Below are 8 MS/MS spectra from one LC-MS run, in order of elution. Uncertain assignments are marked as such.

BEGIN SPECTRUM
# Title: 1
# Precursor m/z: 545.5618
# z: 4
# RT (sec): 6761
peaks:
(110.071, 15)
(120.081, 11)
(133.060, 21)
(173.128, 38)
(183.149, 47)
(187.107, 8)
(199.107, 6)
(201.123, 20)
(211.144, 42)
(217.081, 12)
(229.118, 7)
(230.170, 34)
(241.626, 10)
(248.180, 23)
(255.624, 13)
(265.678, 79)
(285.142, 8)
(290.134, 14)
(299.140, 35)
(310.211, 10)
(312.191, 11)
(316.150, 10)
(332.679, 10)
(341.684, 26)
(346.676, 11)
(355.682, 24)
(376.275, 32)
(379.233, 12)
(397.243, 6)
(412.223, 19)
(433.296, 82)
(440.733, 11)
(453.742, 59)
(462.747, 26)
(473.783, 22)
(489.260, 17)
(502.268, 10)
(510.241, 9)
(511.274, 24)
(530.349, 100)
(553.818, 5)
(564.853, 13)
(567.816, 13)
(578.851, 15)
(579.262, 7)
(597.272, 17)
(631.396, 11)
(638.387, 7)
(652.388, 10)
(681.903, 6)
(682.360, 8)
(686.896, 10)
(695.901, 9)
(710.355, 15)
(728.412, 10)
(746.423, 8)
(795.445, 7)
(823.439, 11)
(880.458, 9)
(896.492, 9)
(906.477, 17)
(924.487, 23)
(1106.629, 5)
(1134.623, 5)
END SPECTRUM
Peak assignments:
376.28 → y1 +K(+229.16)
433.30 → y2 +G
530.35 → y3 +P
265.68 → y3 2+
631.40 → y4 +T
746.42 → y5 +D
510.24 → b4
255.62 → b4 2+
597.27 → b5 +S
299.14 → b5 2+
710.36 → b6 +I
355.68 → b6 2+
823.44 → b7 +L
412.22 → b7 2+
924.49 → b8 +T
462.75 → b8 2+
511.27 → b9 2+ +P
1134.62 → b10 +L
567.82 → b10 2+
728.41 → y5-H2O
579.26 → b5-H2O
290.13 → b5-H2O 2+
346.68 → b6-H2O 2+
906.48 → b8-H2O
453.74 → b8-H2O 2+
502.27 → b9-H2O 2+
682.36 → a6
795.45 → a7
896.49 → a8
1106.63 → a10
173.13 → internal SI-CO
183.15 → internal PL-CO
187.11 → internal VS
199.11 → internal TP
201.12 → internal SI
211.14 → internal PL
217.08 → internal ES
229.12 → internal LD
310.21 → internal PLV
312.19 → internal LTP
316.15 → internal SLD
397.24 → internal PLVS
110.07 → Imm-H
230.17 → intact tag
Best candidate: RESHSILTPLVSLDTPGK(+229.16)
Confidence: 99%
Monoisotopic mass: 2178.2211 Da; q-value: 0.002; Protein match: Glyoxalase domain-containing protein 4 (Glod4, Q9CPV4)

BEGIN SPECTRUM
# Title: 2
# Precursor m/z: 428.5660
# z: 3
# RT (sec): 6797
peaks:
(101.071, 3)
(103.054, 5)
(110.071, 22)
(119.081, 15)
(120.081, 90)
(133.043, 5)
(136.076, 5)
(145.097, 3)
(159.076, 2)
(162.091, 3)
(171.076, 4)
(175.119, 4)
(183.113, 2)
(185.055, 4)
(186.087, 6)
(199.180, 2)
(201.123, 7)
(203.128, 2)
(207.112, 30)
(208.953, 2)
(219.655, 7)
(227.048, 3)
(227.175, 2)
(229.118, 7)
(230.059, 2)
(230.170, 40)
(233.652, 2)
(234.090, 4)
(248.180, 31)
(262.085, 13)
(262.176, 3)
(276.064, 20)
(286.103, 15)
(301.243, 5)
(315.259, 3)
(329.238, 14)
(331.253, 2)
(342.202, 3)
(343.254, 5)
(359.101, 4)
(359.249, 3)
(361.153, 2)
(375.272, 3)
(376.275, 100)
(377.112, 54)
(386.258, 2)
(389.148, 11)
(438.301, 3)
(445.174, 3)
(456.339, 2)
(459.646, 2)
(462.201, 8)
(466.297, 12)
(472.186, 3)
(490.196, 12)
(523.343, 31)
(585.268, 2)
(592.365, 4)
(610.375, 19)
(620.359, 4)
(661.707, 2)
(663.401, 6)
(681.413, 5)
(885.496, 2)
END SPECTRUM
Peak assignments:
376.28 → y1 +K(+229.16)
523.34 → y2 +F
262.18 → y2 2+
610.38 → y3 +S
681.41 → y4 +A
262.09 → b2 +TC(+57.02)
377.11 → b3 +D
490.20 → b4 +L
359.25 → y1-NH3
592.37 → y3-H2O
663.40 → y4-H2O
359.10 → b3-H2O
472.19 → b4-H2O
585.27 → b5-H2O
234.09 → a2
462.20 → a4
159.08 → internal AS
199.18 → internal LL-CO
201.12 → internal DL-CO
227.18 → internal LL
229.12 → internal DL
276.06 → internal C(+57.02)D
342.20 → internal DLL
389.15 → internal C(+57.02)DL
120.08 → Imm-F
133.04 → Imm-C(cam)
230.17 → intact tag
Best candidate: TC(+57.02)DLLASFK(+229.16)
Confidence: 99%
Monoisotopic mass: 1282.6794 Da; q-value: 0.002

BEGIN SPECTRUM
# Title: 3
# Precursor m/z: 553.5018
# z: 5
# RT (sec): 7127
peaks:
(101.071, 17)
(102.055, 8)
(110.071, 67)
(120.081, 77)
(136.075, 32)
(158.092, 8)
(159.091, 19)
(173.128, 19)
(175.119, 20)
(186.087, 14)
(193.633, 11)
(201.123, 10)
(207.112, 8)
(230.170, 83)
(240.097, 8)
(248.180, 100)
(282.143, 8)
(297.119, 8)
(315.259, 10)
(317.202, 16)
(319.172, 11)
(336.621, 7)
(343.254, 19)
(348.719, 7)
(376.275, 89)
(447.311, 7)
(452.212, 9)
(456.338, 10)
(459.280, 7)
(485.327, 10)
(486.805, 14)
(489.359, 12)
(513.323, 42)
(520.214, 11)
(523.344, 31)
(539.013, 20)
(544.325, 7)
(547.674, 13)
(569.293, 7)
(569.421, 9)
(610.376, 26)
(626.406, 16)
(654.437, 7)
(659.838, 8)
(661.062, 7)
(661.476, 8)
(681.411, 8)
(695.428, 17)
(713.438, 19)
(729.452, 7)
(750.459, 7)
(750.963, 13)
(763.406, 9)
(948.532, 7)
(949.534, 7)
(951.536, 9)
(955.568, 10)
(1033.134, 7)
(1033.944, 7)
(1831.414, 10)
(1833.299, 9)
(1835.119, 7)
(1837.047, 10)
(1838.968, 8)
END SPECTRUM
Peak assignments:
376.28 → y1 +K(+229.16)
523.34 → y2 +F
610.38 → y3 +S
681.41 → y4 +A
317.20 → b1 +(+229.16)-S
513.32 → b3 +PV
626.41 → b4 +I
713.44 → b5 +S
955.57 → b7 +IE
695.43 → b5-H2O
485.33 → a3
282.14 → internal PPS
569.29 → internal PPSSTV
101.07 → Imm-Q
102.06 → Imm-E
120.08 → Imm-F
230.17 → intact tag
Best candidate: (+229.16)-SPVISIEPPSSTVQQGQDASFK(+229.16) isolated at M+3
Confidence: 80%

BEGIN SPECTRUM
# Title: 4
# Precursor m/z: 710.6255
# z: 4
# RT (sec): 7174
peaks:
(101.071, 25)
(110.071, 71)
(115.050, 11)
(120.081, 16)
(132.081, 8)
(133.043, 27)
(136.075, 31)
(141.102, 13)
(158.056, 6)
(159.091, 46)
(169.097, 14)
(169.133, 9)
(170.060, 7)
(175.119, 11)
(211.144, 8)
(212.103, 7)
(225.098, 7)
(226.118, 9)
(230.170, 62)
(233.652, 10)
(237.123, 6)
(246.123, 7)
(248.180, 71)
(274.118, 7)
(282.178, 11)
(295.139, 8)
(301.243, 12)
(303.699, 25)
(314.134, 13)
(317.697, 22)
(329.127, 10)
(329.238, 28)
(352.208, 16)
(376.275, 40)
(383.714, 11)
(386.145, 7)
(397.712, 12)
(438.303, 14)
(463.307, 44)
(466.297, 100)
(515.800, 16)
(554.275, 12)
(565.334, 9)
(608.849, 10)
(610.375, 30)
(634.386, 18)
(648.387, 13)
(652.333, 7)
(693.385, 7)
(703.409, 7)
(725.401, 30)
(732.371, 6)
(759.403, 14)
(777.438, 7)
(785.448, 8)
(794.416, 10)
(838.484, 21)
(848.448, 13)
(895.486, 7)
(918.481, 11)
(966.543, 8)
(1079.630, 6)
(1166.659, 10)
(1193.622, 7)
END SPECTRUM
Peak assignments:
376.28 → y1 +K(+229.16)
463.31 → y2 +S
610.38 → y3 +F
725.40 → y4 +D
838.48 → y5 +I
966.54 → y6 +Q
1079.63 → y7 +L
1166.66 → y8 +S
759.40 → y11 2+ +VDH
329.24 → b1 +(+229.16)-V
466.30 → b2 +H
233.65 → b2 2+
282.18 → b3 2+ +P
634.39 → b4 +A
317.70 → b4 2+
794.42 → b5 +C(+57.02)
397.71 → b5 2+
554.28 → b8 2+ +PTD
652.33 → b10-H2O 2+
301.24 → a1
438.30 → a2
141.10 → internal PA-CO
169.10 → internal PA
225.10 → internal HS
314.13 → internal PTD
329.13 → internal PAC(+57.02)
101.07 → Imm-Q
110.07 → Imm-H
120.08 → Imm-F
133.04 → Imm-C(cam)
230.17 → intact tag
Best candidate: (+229.16)-VHPAC(+57.02)PTDLTVDHSLQIDFSK(+229.16) isolated at M+1
Confidence: 90%
Monoisotopic mass: 2837.4788 Da

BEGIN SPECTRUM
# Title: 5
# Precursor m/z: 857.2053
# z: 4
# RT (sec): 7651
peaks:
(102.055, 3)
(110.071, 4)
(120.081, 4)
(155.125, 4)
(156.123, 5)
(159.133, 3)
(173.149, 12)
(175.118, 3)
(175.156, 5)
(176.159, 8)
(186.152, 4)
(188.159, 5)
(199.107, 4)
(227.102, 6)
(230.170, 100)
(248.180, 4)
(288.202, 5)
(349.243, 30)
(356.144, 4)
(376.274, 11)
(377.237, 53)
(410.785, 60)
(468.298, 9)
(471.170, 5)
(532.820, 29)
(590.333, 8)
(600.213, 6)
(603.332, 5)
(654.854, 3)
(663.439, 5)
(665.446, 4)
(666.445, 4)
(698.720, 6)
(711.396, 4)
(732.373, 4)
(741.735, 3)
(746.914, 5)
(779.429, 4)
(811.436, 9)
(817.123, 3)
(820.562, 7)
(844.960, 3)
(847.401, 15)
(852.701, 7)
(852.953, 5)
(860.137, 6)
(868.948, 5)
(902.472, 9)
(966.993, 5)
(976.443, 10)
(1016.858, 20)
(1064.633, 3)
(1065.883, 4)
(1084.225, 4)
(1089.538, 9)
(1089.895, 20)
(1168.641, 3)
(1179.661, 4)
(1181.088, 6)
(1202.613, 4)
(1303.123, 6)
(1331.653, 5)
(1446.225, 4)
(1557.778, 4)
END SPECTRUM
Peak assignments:
376.27 → y1 +K(+229.16)
820.56 → y3 +SK(+229.16)
410.79 → y3 2+
468.30 → y4 2+ +D
1064.63 → y5 +E
532.82 → y5 2+
1179.66 → y6 +D
590.33 → y6 2+
654.85 → y7 2+ +E
711.40 → y8 2+ +L
746.91 → y9 2+ +A
811.44 → y10 2+ +E
868.95 → y11 2+ +D
698.72 → y12 3+ +K(+229.16)
741.74 → y13 3+ +E
1168.64 → y14 2+ +L
779.43 → y14 3+
817.12 → y15 3+ +I
860.14 → y16 3+ +E
1016.86 → y20 3+
377.24 → b1 +(+229.16)-F
603.33 → b3 +PE
732.37 → b4 +E
847.40 → b5 +D
976.44 → b6 +E
1202.61 → b8 +IL
1331.65 → b9 +E
844.96 → b10 2+ +K(+229.16)
902.47 → b11 2+ +D
966.99 → b12 2+ +E
1181.09 → b16 2+
1303.12 → b18 2+ +ED
349.24 → a1
852.70 → precursor-NH3 4+
199.11 → internal PE-CO
227.10 → internal PE
356.14 → internal PEE
471.17 → internal PEED
600.21 → internal PEEDE
102.06 → Imm-E
120.08 → Imm-F
230.17 → intact tag
852.95 → precursor-NH3 4+ 13C
Best candidate: (+229.16)-FPEEDEILEK(+229.16)DEALEDEDSK(+229.16)K(+229.16) isolated at M+1
Confidence: 99%
Monoisotopic mass: 3423.7956 Da; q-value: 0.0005; Protein match: Eukaryotic translation initiation factor 2 subunit 2 (Eif2s2, Q99L45)

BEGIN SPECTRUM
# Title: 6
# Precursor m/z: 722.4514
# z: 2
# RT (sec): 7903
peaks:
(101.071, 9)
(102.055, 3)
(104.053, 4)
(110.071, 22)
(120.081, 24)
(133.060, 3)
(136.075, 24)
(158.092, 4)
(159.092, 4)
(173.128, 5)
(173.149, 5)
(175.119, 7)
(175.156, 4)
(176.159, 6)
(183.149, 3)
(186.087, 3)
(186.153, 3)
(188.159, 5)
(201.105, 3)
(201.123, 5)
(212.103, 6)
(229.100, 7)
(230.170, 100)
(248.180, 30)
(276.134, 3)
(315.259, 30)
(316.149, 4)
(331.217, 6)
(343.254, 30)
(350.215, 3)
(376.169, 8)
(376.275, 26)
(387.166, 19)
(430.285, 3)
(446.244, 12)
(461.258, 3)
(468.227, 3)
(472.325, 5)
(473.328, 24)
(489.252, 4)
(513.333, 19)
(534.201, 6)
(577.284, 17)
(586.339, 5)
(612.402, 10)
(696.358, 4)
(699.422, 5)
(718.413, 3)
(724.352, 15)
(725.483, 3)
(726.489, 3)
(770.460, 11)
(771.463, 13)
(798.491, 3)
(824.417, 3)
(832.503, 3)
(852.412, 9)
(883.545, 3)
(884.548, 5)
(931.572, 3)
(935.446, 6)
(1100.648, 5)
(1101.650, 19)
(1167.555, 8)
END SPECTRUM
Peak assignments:
376.28 → y1 +K(+229.16)
513.33 → y2 +H
612.40 → y3 +V
725.48 → y4 +I
1100.65 → y7 +PMF
343.25 → b1 +(+229.16)-I
718.41 → b4 +PMF
315.26 → a1
350.22 → internal IVH
376.17 → internal PMF
489.25 → internal PMFI
104.05 → Imm-M
110.07 → Imm-H
120.08 → Imm-F
230.17 → intact tag
726.49 → y4 13C
1101.65 → y7 13C
Best candidate: (+229.16)-IPMFIVHK(+229.16) isolated at M+1
Confidence: 98%
Monoisotopic mass: 1441.8885 Da; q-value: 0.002; Protein match: Prolyl endopeptidase (Prep, Q9QUR6)

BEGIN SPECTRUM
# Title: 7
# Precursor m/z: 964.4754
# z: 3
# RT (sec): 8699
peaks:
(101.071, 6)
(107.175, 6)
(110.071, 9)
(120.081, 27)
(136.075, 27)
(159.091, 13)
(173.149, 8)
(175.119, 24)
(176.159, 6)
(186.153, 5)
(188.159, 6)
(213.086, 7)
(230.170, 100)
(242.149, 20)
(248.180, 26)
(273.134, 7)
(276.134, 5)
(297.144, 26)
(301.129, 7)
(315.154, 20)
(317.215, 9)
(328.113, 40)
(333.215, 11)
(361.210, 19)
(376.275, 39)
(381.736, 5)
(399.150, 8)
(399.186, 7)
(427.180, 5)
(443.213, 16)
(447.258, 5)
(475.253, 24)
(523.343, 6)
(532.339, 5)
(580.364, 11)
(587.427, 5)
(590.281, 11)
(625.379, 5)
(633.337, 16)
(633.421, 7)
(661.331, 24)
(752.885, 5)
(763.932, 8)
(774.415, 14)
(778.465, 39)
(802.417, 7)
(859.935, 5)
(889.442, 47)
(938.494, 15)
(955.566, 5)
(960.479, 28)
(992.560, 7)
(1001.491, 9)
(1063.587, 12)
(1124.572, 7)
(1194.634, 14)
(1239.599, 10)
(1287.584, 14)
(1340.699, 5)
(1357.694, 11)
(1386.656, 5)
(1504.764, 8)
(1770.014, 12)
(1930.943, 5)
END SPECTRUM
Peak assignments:
376.28 → y1 +K(+229.16)
633.42 → y3 +TR
317.22 → y3 2+
381.74 → y4 2+ +E
992.56 → y6 +TE
1063.59 → y7 +A
1194.63 → y8 +M
1357.69 → y9 +Y
1504.76 → y10 +F
752.89 → y10 2+
802.42 → y11 2+ +V
859.94 → y12 2+ +D
1930.94 → y14 +PD
1001.49 → y15 2+ +A
361.21 → b1 +(+229.16)-M
475.25 → b2 +N
661.33 → b3 +W
774.42 → b4 +I
889.44 → b5 +D
960.48 → b6 +A
1287.58 → b9 +PDD
1386.66 → b10 +V
333.22 → a1
447.26 → a2
633.34 → a3
213.09 → internal PD
273.13 → internal NW-CO
301.13 → internal NW
328.11 → internal PDD
399.15 → internal DAPD
427.18 → internal PDDV
120.08 → Imm-F
136.08 → Imm-Y
159.09 → Imm-W
230.17 → intact tag
Best candidate: (+229.16)-MNWIDAPDDVFYMATEETRK(+229.16) isolated at M+1
Confidence: 99%
Monoisotopic mass: 2889.4083 Da; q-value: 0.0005; Protein match: Metastasis-associated protein MTA1 (Mta1, Q8K4B0)

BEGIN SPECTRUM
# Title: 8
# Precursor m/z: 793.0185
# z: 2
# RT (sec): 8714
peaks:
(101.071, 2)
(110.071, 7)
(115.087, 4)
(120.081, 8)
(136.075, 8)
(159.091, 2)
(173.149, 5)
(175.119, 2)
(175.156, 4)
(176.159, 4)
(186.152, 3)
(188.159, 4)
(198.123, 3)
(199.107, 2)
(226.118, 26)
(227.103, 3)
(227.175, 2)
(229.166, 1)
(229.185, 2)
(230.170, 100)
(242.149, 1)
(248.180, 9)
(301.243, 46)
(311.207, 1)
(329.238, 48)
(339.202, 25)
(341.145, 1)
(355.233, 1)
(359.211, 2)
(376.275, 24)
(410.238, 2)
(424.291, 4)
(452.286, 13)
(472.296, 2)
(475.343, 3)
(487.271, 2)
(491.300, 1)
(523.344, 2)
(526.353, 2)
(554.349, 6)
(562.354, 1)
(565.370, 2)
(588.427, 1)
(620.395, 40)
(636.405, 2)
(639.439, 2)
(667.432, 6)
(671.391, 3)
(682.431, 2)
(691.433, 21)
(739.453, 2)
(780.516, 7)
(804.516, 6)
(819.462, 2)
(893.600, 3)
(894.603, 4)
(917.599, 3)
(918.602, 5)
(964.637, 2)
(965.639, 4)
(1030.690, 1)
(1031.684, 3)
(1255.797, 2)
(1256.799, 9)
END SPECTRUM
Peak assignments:
376.28 → y1 +K(+229.16)
523.34 → y2 +F
620.40 → y3 +P
691.43 → y4 +A
804.52 → y5 +I
917.60 → y6 +L
1030.69 → y7 +L
1255.80 → y9 +PQ
329.24 → b1 +(+229.16)-V
554.35 → b3 +PQ
667.43 → b4 +L
780.52 → b5 +L
893.60 → b6 +I
964.64 → b7 +A
301.24 → a1
526.35 → a3
639.44 → a4
198.12 → internal PQ-CO
226.12 → internal PQ
227.18 → internal LL
242.15 → internal QL
339.20 → internal PQL
355.23 → internal QLL
452.29 → internal PQLL
565.37 → internal PQLLI
636.41 → internal PQLLIA
101.07 → Imm-Q
120.08 → Imm-F
230.17 → intact tag
894.60 → b6 13C
918.60 → y6 13C
965.64 → b7 13C
1031.68 → y7 13C
1256.80 → y9 13C
Best candidate: (+229.16)-VPQLLIAPFK(+229.16) isolated at M+1
Confidence: 99%
Monoisotopic mass: 1583.0216 Da; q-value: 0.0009; Protein match: Prolyl 4-hydroxylase subunit alpha-2 (P4ha2, Q60716)

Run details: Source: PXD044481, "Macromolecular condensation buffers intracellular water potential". The analysed material came from Mus musculus. Sample details: material: primary lung fibroblasts; tmt channels: control, hypoosmotic, hyperosmotic, low temperature, high temperature (duplicates) mixed in one run. Digestion: trypsin. Spectra were acquired by HCD fragmentation; the instrument was Q Exactive.